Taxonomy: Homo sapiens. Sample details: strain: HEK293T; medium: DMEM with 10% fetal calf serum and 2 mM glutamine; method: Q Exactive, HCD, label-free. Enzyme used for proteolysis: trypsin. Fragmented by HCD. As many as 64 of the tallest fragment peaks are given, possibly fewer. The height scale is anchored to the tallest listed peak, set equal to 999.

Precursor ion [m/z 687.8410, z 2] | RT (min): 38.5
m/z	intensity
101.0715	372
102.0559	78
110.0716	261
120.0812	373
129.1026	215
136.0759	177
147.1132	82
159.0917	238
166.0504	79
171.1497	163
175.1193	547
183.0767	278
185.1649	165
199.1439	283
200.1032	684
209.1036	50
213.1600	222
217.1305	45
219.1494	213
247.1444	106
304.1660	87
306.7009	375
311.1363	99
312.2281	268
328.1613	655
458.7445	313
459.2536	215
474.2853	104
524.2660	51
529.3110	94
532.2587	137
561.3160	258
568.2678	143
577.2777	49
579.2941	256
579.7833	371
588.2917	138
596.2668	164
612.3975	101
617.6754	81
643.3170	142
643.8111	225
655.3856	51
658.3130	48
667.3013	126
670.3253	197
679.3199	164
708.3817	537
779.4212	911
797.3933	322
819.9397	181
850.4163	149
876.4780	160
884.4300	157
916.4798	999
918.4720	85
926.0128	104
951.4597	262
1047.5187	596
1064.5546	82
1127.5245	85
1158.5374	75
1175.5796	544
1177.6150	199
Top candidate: AQQMHAFSWIR (0.99)
PTMs: none
Formula: C62H91N19O15S
Share of listed intensity explained: 65%
Cleavages seen: 8 of 10
Species: Homo sapiens
Measured neutral mass: 1373.667 Da
Explained peaks:
* 175.1193 = y(1)
* 474.2853 = y(3)
* 561.3160 = y(4)
* 708.3817 = y(5)
* 779.4212 = y(6)
* 916.4798 = y(7)
* 458.7445 = y(7)^2
* 1047.5187 = y(8)
* 524.2660 = y(8)^2
* 1175.5796 = y(9)
* 588.2917 = y(9)^2
* 200.1032 = b(2)
* 328.1613 = b(3)
* 596.2668 = b(5)
* 667.3013 = b(6)
* 1158.5374 = y(9)-17
* 579.2941 = y(9)-18^2
* 579.7833 = y(9)-17^2
* 643.3170 = y(10)-18^2
* 643.8111 = y(10)-17^2
* 183.0767 = b(2)-17
* 311.1363 = b(3)-17
* 568.2678 = a(5)
* 679.3199 = precursor-17^2
* 209.1036 = internal-HA
* 101.0715 = imm(Q)
* 110.0716 = imm(H)
* 120.0812 = imm(F)
* 159.0917 = imm(W)